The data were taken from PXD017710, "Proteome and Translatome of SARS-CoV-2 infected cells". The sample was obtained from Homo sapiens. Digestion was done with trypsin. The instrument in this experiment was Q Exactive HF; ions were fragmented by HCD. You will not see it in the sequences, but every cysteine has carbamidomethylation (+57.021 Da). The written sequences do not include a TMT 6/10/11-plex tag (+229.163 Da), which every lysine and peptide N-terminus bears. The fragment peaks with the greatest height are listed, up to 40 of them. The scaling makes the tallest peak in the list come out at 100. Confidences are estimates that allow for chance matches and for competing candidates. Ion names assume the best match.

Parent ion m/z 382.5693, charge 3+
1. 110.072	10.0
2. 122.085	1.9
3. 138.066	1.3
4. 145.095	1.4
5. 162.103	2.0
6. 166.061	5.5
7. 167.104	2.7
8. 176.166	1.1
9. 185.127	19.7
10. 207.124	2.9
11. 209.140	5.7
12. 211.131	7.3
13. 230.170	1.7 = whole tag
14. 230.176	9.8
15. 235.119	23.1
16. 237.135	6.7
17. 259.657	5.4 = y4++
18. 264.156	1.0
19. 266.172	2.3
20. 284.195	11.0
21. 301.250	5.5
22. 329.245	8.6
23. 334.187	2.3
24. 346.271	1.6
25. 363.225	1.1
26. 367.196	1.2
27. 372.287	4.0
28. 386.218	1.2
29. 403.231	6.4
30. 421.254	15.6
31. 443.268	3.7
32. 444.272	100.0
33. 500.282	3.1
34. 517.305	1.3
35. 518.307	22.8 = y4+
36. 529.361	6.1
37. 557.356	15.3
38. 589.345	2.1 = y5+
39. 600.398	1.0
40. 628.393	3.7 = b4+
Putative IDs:
  DIVALMVR [75%]